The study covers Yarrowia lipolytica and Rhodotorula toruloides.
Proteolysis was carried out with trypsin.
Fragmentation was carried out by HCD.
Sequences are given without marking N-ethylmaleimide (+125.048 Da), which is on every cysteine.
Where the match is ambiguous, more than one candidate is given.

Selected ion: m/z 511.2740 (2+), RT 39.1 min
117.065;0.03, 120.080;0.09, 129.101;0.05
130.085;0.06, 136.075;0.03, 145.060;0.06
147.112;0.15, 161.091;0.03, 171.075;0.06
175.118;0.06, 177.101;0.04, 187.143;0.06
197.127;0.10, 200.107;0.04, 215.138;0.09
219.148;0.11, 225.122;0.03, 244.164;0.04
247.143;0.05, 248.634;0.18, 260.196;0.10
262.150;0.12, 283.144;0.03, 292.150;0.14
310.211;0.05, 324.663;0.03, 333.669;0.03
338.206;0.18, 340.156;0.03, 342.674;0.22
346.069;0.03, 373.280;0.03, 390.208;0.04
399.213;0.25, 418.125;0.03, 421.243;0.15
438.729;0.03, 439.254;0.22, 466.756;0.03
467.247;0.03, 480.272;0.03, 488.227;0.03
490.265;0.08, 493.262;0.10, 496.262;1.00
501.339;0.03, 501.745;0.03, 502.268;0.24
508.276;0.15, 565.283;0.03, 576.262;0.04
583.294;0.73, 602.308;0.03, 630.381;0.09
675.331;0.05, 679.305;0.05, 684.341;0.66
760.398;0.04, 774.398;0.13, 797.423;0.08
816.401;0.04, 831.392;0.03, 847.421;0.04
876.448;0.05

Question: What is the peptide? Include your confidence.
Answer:
#1 [Gln->pyro-Glu]-QLLTSPHSR	high, 99%

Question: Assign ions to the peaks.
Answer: y1 = 175.118; LT-CO internal = 187.143; a2 = 197.127; LT internal = 215.138; b2 = 225.122; y4^2 = 248.634; y2 = 262.150; y5-H2O^2 = 283.144; y5^2 = 292.150; a3 = 310.211; y6-H2O^2 = 333.669; b3 = 338.206; y6^2 = 342.674; y7-H2O^2 = 390.208; b4-H2O = 421.243; b4 = 439.254; y4 = 496.262; precursor-H2O^2 = 502.268; b5-H2O = 508.276; y5-H2O = 565.283; y5 = 583.294; y6 = 684.341; b7 = 760.398; y7 = 797.423; b8 = 847.421

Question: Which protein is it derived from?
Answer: Pre-mRNA-splicing factor RSE1 (Rt10032_c08g3614, A0A511KGV0, Rhodotorula toruloides), residues 814 to 822 (shared; other genes: 2).

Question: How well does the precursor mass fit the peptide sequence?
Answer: The theoretical m/z is 511.2749, which gives an error of -1.8 ppm.